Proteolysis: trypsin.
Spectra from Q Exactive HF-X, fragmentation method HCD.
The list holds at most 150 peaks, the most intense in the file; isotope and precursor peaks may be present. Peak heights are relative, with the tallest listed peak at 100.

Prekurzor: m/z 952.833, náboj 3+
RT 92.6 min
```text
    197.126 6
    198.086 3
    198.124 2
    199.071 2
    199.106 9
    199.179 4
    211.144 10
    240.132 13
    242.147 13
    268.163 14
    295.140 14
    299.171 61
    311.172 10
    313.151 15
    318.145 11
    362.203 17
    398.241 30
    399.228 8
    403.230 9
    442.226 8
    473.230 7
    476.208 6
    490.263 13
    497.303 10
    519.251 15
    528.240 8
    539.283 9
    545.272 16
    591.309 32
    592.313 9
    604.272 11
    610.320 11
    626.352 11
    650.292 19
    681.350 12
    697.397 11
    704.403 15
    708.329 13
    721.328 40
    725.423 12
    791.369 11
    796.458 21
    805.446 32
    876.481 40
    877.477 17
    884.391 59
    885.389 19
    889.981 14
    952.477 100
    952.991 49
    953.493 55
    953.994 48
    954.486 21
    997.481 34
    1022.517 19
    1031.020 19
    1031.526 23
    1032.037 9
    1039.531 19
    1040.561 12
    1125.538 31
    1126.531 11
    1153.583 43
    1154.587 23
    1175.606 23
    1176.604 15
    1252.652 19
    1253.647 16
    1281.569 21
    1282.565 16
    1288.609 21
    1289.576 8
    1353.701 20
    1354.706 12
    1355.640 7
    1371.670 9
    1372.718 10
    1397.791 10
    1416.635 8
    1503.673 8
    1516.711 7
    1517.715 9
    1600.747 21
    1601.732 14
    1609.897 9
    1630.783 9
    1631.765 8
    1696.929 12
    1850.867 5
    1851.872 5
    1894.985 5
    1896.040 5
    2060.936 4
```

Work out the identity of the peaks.
b(3) = 299.171 | y(3) = 362.203 | b(4) = 398.241 | y(7)++ = 403.230 | y(4)-NH3 = 473.230 | y(4) = 490.263 | b(5) = 497.303 | int. PLGYN = 545.272 | y(5) = 591.309 | y(5) M+1 = 592.313 | y(6) = 704.403 | b(7) = 725.423 | b(8) = 796.458 | y(7) = 805.446 | y(8) = 876.481 | y(8) M+1 = 877.477 | y(9)-NH3 = 1022.517 | y(18)++ = 1031.020 | y(18)++ M+1 = 1031.526 | y(9) = 1039.531 | y(10) = 1153.583 | y(10) M+1 = 1154.587 | y(11) = 1252.652 | y(11) M+1 = 1253.647 | y(12) = 1353.701 | y(12) M+1 = 1354.706 | y(16) = 1850.867 | y(16) M+1 = 1851.872

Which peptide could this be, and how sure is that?
GIQVVDLAPLGYNYTVNYATLTQTNK (confident, 99%)

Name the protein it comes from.
Probable E3 ubiquitin-protein ligase DTX2 (Dtx2, Q8R3P2), residues 139 to 164.

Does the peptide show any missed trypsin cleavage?
Missed sites: 0.

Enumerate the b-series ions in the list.
b3, b4, b5, b7 and b8.

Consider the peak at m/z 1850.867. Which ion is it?
The signal at m/z 1850.867 is annotated y(16): the last 16 residues (GYNYTVNYATLTQTNK), charge 1+.